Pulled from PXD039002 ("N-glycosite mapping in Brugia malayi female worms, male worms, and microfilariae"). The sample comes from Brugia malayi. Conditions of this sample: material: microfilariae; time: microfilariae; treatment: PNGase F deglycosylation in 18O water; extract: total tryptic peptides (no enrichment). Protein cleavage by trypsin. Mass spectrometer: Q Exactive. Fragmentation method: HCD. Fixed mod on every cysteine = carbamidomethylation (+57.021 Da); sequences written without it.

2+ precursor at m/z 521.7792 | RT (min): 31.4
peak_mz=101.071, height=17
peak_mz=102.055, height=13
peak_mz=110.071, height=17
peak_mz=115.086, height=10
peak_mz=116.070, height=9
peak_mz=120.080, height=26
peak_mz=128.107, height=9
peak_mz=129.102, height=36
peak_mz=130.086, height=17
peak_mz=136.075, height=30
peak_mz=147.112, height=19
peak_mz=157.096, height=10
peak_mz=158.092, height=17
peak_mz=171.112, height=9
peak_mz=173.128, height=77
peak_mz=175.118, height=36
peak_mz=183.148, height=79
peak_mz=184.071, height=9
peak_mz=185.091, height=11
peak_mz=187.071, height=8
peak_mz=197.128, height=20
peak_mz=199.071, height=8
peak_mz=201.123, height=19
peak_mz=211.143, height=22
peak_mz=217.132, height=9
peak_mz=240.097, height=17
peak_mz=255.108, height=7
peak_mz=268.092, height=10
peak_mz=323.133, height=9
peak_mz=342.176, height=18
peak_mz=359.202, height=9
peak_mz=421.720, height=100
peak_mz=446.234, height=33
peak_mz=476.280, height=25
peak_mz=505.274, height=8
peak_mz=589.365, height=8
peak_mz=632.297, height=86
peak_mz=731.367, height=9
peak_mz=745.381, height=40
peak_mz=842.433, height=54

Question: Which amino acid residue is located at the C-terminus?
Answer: Arginine, symbol R.

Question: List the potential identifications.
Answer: TVPLGESPSR
Confidence: 99%
Next best: none in contention

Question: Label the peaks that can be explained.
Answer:
m/z 102.055: immonium E
m/z 157.096: internal-SP-CO
m/z 158.092: y(1)-NH3
m/z 171.112: internal-LG
m/z 173.128: a(2)
m/z 175.118: y(1)
m/z 183.148: internal-PL-CO
m/z 185.091: internal-SP
m/z 187.071: internal-GE
m/z 197.128: internal-VP
m/z 201.123: b(2)
m/z 211.143: internal-PL
m/z 342.176: y(3)-NH3
m/z 359.202: y(3)
m/z 421.720: y(8)++
m/z 446.234: y(4)
m/z 632.297: y(6)
m/z 745.381: y(7)
m/z 842.433: y(8)

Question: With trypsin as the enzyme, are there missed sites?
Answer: None were missed.

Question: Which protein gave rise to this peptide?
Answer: BMA-DDB-1, isoform e (Bma-ddb-1, A0A1P6C4B3), residues 715 to 724 (shared; other genes: 1).